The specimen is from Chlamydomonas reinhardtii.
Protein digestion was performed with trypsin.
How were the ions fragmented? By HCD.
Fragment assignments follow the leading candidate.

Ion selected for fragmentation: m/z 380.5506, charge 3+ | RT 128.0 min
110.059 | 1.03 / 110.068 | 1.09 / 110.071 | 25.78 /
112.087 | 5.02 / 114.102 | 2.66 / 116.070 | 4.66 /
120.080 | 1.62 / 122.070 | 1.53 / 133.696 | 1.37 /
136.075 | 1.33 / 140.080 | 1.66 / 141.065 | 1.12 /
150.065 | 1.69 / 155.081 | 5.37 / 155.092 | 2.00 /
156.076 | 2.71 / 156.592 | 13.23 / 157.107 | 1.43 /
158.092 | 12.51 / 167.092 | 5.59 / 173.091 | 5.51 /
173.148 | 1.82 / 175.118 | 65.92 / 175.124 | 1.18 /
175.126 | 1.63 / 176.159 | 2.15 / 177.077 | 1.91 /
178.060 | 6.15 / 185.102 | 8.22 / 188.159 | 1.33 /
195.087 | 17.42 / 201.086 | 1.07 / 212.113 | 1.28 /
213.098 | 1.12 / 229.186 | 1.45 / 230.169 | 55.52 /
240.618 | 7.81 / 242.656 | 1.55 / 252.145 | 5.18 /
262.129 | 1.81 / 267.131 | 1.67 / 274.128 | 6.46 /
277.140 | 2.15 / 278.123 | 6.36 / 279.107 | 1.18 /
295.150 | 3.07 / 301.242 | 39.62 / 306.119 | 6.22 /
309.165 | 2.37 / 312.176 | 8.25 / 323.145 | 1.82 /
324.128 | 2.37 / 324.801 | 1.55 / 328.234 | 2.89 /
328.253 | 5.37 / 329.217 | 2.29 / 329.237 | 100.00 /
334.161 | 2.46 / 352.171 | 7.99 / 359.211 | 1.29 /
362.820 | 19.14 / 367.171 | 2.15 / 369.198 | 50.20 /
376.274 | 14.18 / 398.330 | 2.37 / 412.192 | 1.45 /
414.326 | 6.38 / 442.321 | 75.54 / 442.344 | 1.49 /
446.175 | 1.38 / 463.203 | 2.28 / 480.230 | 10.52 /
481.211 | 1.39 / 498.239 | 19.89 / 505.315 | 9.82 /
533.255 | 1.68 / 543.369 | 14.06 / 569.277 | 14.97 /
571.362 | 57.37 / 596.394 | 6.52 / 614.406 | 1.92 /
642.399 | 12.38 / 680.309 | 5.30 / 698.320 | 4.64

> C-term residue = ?
Residue: arginine (R).

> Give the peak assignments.
175.118 -> y(1)+ +R; 312.176 -> y(2)+ +H; 156.592 -> y(2)++; 369.198 -> y(3)+ +G; 185.102 -> y(3)++; 498.239 -> y(4)+ +E; 569.277 -> y(5)+ +A; 698.320 -> y(6)+ +E; 329.237 -> b(1)+ +[TMT6plex]-V; 442.321 -> b(2)+ +L; 571.362 -> b(3)+ +E; 642.399 -> b(4)+ +A; 157.107 -> y(1)-H2O+; 158.092 -> y(1)-NH3+; 295.150 -> y(2)-NH3+; 352.171 -> y(3)-NH3+; 480.230 -> y(4)-H2O+; 481.211 -> y(4)-NH3+; 240.618 -> y(4)-H2O++; 680.309 -> y(6)-H2O+; 301.242 -> a(1)+; 414.326 -> a(2)+; 543.369 -> a(3)+; 614.406 -> a(4)+; 167.092 -> int(GH-CO); 173.091 -> int(EA-CO); 195.087 -> int(GH); 201.086 -> int(EA); 306.119 -> int(EGH-H2O); 324.128 -> int(EGH); 110.071 -> Imm-H; 112.087 -> Imm-R-NH3; 230.169 -> tag ion

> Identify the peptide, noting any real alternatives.
[TMT6plex]-VLEAEGHR 99%

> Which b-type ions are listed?
b1, b2, b3 and b4.

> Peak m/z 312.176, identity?
Peak m/z 312.176 -> y(2)+: the last 2 residues (HR), charge 1+.

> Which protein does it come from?
Uncharacterized protein (CHLRE_06g272350v5, A0A2K3DNE6), residues 510 to 517.